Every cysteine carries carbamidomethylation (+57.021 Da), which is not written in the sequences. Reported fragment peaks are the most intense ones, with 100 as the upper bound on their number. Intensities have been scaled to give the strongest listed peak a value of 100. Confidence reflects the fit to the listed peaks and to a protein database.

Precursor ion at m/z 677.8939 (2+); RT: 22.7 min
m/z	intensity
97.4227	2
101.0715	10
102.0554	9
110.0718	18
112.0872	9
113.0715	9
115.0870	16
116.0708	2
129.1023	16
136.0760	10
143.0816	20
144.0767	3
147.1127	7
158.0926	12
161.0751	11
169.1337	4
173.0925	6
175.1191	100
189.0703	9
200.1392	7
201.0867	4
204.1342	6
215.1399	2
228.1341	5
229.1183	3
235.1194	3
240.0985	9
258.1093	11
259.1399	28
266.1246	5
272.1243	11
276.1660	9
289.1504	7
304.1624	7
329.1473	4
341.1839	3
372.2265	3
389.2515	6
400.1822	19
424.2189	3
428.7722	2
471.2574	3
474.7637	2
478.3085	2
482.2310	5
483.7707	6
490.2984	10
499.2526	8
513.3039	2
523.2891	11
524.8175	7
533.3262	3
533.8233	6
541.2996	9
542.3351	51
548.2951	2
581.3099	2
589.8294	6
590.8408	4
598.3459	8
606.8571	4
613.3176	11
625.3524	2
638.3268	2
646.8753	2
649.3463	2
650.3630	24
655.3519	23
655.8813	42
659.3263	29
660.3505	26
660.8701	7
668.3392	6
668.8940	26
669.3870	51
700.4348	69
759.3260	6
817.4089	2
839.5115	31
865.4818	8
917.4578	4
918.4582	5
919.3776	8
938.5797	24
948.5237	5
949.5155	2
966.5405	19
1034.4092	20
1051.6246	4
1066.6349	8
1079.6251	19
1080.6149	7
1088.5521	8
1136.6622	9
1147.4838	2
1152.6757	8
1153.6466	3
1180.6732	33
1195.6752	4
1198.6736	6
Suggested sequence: AAEQVRPITITR
Confidence: 0.99
Error: +0.3 ppm | Cleavages seen: 9 of 11 | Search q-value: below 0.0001 | Species: Photorhabdus laumondii | Observed mass: 1353.773 Da | Residues the ladder does not order: P7-I8
Identified fragments: 175.1191 y1, 700.4348 y6, 542.3351 y9^2, 669.3870 precursor-17^2, 1180.6732 b11, 839.5115 y7-17, 259.1399 y2-17, 668.8940 precursor-18^2, 938.5797 y8-17, 655.3519 b6, 143.0816 b2, 1079.6251 b10, 400.1822 b4, 966.5405 b9, 115.0870 a2, 158.0926 y1-17, 258.1093 internal-EQ, 272.1243 b3, 490.2984 y4, 101.0715 imm Q, 112.0872 imm R-17, 240.0985 internal-EQ-18, 102.0554 imm E, 276.1660 y2, 598.3459 y10-17^2, 1152.6757 a11, 865.4818 b8, 1066.6349 y9-17, 499.2526 b5, 200.1392 internal-QV-28, 1080.6149 b10 M+1, 389.2515 y3, 483.7707 b9^2, 173.0925 internal-AE-28, 533.8233 y9-17^2, 228.1341 internal-QV, 948.5237 b9-18, 482.2310 b5-17, 1195.6752 y10-17, 590.8408 b11^2, 201.0867 internal-AE, 606.8571 y10^2, 329.1473 internal-AEQ, 1051.6246 a10, 372.2265 y3-17, 533.3262 y9-18^2, 471.2574 a5, 428.7722 y7^2, 638.3268 b6-17, 474.7637 b9-18^2, 949.5155 b9-17, 478.3085 y8^2, 215.1399 internal-IT

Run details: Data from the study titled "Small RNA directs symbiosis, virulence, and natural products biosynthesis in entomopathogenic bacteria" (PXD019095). The sample originates from Photorhabdus laumondii. Protein cleavage by trypsin. Measured on Q Exactive.